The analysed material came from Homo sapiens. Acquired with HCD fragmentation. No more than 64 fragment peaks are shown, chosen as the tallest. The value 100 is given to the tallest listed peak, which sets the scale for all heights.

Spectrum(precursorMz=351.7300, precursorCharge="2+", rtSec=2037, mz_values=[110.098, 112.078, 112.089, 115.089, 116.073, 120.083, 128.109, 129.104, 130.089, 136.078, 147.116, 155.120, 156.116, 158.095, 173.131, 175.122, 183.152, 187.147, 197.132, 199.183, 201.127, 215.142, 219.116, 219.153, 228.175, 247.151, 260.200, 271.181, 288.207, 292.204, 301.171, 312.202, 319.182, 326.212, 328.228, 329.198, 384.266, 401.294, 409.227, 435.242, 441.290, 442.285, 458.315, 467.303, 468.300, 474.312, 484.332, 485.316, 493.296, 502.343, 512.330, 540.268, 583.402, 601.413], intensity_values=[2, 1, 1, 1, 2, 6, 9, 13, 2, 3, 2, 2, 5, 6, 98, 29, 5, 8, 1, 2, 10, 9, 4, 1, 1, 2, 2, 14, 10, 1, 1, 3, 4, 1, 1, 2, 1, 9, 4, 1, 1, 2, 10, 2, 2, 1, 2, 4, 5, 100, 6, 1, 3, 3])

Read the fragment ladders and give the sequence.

Neutral mass 701.445 Da (precursor m/z 351.7300, 2+).

y series read C-terminus first; origin at water plus a proton (19.018):
y1 175.122: +156.104 = R
y2 288.207: +113.085 = L/I
y3 401.294: +113.087 = L/I
y4 502.343: +101.049 = T
y5 601.413: +99.070 = V
Last y -> MH+ (whole peptide): 101.04 = T

So the match is TVTLLR, and its mass works out to 701.444 Da. The ladders do not distinguish L from I.

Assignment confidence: 0.99
Peak identities: immonium R-17 = 112.089; y1-17 = 158.095; a2 = 173.131; y1 = 175.122; internal TL-28 = 187.147; internal TL-18 = 197.132; b2 = 201.127; internal TL = 215.142; y2-17 = 271.181; y2 = 288.207; y5-18^2 = 292.204; internal TLL = 328.228; y3-17 = 384.266; y3 = 401.294; y4-18 = 484.332; y4-17 = 485.316; y4 = 502.343; y5-18 = 583.402; y5 = 601.413